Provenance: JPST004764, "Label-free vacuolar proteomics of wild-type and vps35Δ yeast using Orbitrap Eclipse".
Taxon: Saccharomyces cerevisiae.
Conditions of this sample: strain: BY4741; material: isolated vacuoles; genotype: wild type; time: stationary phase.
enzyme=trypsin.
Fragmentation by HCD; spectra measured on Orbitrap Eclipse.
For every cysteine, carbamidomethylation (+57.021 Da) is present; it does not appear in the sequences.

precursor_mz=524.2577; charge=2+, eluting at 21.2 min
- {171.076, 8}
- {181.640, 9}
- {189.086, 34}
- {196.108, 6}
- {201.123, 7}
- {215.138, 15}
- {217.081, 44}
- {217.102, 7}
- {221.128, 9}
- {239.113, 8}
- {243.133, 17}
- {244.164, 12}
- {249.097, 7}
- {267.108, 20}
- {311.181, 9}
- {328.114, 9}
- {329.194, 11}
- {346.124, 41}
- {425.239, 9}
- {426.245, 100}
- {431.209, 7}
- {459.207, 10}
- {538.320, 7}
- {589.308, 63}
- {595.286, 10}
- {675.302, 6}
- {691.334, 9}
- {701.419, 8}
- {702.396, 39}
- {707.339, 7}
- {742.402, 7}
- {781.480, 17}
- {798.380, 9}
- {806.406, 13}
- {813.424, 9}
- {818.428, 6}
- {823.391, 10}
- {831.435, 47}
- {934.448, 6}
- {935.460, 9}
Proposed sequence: SEELYPGRP, probability 99%
Modified residues: none
Formula: C46H70N12O16
Theoretical neutral mass: 1046.5033 Da
Mass error: -2.3 ppm
Matched intensity: 66%
From protein: Pyruvate kinase 1 (CDC19, P00549)
Protein positions: 70-78
Fragment ions:
189.086: a2
215.138: int. EL-CO
217.081: b2
243.133: int. EL
311.181: y3-H2O
328.114: b3-H2O
329.194: y3
346.124: b3
426.245: y4
459.207: b4
589.308: y5
702.396: y6
813.424: y7-H2O
831.435: y7